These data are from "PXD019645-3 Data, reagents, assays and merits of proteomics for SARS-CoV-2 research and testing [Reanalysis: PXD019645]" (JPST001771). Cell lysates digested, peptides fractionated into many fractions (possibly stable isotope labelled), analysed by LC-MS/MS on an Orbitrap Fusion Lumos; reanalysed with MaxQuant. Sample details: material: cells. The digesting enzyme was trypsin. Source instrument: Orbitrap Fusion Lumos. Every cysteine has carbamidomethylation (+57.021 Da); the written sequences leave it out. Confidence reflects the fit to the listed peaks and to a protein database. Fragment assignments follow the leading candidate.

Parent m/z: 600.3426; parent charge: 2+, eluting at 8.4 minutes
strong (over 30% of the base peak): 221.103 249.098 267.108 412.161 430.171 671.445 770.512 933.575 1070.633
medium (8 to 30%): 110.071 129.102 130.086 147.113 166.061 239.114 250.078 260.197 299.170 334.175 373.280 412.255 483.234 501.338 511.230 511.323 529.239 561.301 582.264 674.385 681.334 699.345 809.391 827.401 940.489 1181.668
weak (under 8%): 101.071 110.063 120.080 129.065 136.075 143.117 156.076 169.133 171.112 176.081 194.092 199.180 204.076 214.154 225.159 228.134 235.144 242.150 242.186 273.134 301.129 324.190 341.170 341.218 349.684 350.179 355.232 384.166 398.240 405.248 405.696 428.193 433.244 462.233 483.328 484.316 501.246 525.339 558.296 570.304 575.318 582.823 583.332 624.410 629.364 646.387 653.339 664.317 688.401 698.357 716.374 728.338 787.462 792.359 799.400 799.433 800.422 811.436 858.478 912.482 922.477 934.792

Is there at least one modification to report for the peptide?
Modifications to report: none.

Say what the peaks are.
147.113  y1
260.197  y2
373.280  y3
501.338  y4
671.445  y6
770.512  y7
933.575  y8
1070.633  y9
267.108  b2
430.171  b3
529.239  b4
699.345  b6
350.179  b6 2+
827.401  b7
940.489  b8
129.102  y1-H2O
130.086  y1-NH3
242.186  y2-H2O
483.328  y4-H2O
484.316  y4-NH3
249.098  b2-H2O
412.161  b3-H2O
511.230  b4-H2O
582.264  b5-H2O
681.334  b6-H2O
341.170  b6-H2O 2+
809.391  b7-H2O
405.696  b7-NH3 2+
922.477  b8-H2O
462.233  b8-NH3 2+
239.114  a2
501.246  a4
143.117  internal VA-CO
171.112  internal VA
214.154  internal QL-CO
228.134  internal VQ
242.150  internal QL
273.134  internal HY-CO
299.170  internal AVQ
301.129  internal HY
334.175  internal YVA
341.218  internal VQL
355.232  internal QLL
398.240  internal VAVQ
412.255  internal AVQL
433.244  internal YVAV
101.071  immonium Q
110.071  immonium H
136.075  immonium Y

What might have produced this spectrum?
EHYVAVQLLK (confidence 99%)

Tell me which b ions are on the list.
b2, b3, b4, b6, b7 and b8.

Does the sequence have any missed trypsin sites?
No missed cleavages.

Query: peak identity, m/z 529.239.
m/z 529.239 is b4: the first 4 residues (EHYV), charge 1+.

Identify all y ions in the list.
y1, y2, y3, y4, y6, y7, y8 and y9.